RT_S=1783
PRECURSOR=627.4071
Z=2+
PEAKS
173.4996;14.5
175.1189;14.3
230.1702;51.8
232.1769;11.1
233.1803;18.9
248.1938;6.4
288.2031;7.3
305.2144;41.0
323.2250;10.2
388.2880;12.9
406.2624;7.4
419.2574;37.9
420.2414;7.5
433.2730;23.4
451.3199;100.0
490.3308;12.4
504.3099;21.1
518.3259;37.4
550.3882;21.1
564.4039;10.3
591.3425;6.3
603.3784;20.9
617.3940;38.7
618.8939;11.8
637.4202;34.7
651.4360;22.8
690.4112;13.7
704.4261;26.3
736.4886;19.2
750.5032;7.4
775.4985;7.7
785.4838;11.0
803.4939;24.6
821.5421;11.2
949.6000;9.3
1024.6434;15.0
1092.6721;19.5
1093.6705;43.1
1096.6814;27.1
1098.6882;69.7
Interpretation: (+304.21)-AGASVLK(+304.21)
Confidence in the match: 65%
Next best: (+304.21)-AGASVIK(+304.21), probability 20%; (+304.21)-GALGSLK(+304.21), probability 5%
Measured neutral mass: 1252.800 Da
Explained peaks, taking the likeliest candidate:
- y1, 451.3199
- y2, 564.4039
- y4, 750.5032
- y5, 821.5421
- b2, 433.2730
- b3, 504.3099
- b4, 591.3425
- b5, 690.4112
- b6, 803.4939
- b6-18, 785.4838
- a6, 775.4985
- p-17(2+), 618.8939
- tag ion, 305.2144

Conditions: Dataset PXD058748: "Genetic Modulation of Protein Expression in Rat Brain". Species sampled: Rattus norvegicus. The sample: material: whole brain. Peptides were generated by digestion with trypsin. Mass spectrometer: Orbitrap Fusion. Fragmentation method: HCD.